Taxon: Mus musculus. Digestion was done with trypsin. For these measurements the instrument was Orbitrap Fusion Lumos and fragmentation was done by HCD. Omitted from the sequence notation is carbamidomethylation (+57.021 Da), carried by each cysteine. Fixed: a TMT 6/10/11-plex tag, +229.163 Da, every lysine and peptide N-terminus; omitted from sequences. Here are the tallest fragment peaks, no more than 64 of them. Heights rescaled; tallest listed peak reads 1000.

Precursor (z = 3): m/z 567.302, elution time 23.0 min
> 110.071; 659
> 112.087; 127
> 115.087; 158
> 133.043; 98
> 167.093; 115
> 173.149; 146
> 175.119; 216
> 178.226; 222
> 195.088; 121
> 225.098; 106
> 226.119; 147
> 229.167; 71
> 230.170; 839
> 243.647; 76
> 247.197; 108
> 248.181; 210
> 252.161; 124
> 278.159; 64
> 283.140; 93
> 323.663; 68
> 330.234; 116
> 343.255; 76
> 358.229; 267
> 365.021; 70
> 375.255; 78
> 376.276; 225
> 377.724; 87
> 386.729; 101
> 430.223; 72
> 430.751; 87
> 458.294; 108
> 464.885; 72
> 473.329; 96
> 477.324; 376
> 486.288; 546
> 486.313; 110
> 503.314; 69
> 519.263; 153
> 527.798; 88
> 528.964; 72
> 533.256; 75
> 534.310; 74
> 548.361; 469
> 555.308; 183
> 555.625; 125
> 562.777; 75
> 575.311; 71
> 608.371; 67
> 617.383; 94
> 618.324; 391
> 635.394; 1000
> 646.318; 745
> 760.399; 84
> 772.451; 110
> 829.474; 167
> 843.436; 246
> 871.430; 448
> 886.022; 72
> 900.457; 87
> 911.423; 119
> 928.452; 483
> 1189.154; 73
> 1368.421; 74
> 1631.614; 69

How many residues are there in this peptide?
11 residues in total.

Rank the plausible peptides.
QQCPQGHSATK - 0.99

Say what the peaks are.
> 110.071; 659 Imm-H
> 112.087; 127 none
> 115.087; 158 none
> 133.043; 98 Imm-C(cam)
> 167.093; 115 internal-GH-CO
> 173.149; 146 none
> 175.119; 216 none
> 178.226; 222 none
> 195.088; 121 internal-GH
> 225.098; 106 internal-HS
> 226.119; 147 internal-PQ
> 229.167; 71 none
> 230.170; 839 cleaved tag
> 243.647; 76 none
> 247.197; 108 none
> 248.181; 210 none
> 252.161; 124 none
> 278.159; 64 none
> 283.140; 93 internal-PQG
> 323.663; 68 none
> 330.234; 116 a1
> 343.255; 76 none
> 358.229; 267 b1
> 365.021; 70 none
> 375.255; 78 none
> 376.276; 225 y1
> 377.724; 87 y5-H2O++
> 386.729; 101 y5++
> 430.223; 72 none
> 430.751; 87 none
> 458.294; 108 a2
> 464.885; 72 none
> 473.329; 96 none
> 477.324; 376 y2
> 486.288; 546 b2
> 486.313; 110 none
> 503.314; 69 none
> 519.263; 153 none
> 527.798; 88 y8++
> 528.964; 72 none
> 533.256; 75 b7++
> 534.310; 74 none
> 548.361; 469 y3
> 555.308; 183 none
> 555.625; 125 none
> 562.777; 75 none
> 575.311; 71 none
> 608.371; 67 none
> 617.383; 94 y4-H2O
> 618.324; 391 a3
> 635.394; 1000 y4
> 646.318; 745 b3
> 760.399; 84 none
> 772.451; 110 y5
> 829.474; 167 y6
> 843.436; 246 a5
> 871.430; 448 b5
> 886.022; 72 none
> 900.457; 87 a6
> 911.423; 119 b6-NH3
> 928.452; 483 b6
> 1189.154; 73 none
> 1368.421; 74 none
> 1631.614; 69 none